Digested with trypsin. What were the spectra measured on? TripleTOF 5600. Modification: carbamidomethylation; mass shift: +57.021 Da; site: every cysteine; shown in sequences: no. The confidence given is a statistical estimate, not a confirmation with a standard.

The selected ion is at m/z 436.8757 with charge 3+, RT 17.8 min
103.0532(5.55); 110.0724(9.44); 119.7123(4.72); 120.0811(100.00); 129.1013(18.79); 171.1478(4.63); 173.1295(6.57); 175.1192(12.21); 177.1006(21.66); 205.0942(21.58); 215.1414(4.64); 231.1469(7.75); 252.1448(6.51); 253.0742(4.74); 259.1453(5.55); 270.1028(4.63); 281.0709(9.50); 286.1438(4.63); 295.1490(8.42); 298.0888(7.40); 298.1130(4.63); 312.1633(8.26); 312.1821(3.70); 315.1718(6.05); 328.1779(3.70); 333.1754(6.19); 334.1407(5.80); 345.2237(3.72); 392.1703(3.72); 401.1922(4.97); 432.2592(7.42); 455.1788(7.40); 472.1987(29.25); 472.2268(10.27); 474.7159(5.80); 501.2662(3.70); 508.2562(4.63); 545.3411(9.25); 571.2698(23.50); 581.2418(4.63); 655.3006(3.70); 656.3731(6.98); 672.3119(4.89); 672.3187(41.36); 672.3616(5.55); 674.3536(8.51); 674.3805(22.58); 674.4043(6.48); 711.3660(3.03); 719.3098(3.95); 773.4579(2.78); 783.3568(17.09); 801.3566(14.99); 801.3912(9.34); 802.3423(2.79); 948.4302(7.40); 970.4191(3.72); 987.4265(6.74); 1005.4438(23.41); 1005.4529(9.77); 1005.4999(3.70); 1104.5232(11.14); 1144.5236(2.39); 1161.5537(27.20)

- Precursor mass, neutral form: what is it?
  (m/z − 1.00728) × 3 = 1307.605 Da.

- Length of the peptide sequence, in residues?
  11 residues long.

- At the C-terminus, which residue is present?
  R, arginine.

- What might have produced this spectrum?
  - FGVGFETVCHR | near certain, 99%

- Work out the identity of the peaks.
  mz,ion
110.0724,imm H
120.0811,imm F
175.1192,y1
177.1006,a2
205.0942,b2
286.1438,y4(2+)
295.1490,y2-NH3
312.1821,y2
334.1407,GFE internal
401.1922,y6(2+)
455.1788,y3-NH3
474.7159,y7(2+)
508.2562,b5
571.2698,y4
655.3006,y5-NH3
672.3187,y5
783.3568,y6-H2O
801.3566,y6
948.4302,y7
1005.4529,y8
1104.5232,y9
1144.5236,y10-NH3
1161.5537,y10